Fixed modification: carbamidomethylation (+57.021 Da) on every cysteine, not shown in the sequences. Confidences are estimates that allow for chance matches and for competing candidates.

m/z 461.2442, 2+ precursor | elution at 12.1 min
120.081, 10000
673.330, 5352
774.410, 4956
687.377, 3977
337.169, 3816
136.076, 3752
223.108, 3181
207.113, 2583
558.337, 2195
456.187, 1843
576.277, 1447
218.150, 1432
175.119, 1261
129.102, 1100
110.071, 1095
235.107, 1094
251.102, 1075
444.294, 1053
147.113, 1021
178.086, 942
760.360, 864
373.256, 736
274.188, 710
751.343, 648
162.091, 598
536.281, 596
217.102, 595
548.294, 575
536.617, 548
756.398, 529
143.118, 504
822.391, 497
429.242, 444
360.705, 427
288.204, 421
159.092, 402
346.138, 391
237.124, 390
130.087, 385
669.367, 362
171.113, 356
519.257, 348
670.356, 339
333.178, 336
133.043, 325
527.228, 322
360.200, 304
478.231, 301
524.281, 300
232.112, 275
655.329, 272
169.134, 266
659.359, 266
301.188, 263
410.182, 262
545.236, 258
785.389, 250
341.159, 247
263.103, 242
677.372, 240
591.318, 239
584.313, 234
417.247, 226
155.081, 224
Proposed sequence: FSENAVVR
Match confidence: very strong
Mods: none | Molecular formula: C40H64N12O13 | Mass error: +2.5 ppm | Share of listed intensity explained: 44% | Bonds covered: 7 of 7 | Order not shown by the fragments: none
Assignments:
120.081  imm F
143.118  internal AV-28
171.113  internal AV
175.119  y1
207.113  a2
235.107  b2
274.188  y2
346.138  b3-18
373.256  y3
444.294  y4
558.337  y5
669.367  y6-18
670.356  y6-17
687.377  y6
756.398  y7-18
774.410  y7
Apparently also in the isolation window: YSPGWDAK (2+), giving y1 147.113, y2 218.150, b2 251.102, y3 333.178, y4 519.257, y5 576.277, y6 673.330, y7 760.360

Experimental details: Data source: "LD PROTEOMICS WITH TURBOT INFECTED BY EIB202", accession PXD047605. The sample is from Scophthalmus maximus. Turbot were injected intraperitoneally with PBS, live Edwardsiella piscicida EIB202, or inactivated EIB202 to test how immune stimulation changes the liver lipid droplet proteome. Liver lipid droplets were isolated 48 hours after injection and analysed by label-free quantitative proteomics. The sample: material: liver lipid droplets; time: 48 hours post-injection; treatment: PBS injection (control). Digestion: trypsin. Data were collected with HCD fragmentation on Q Exactive HF.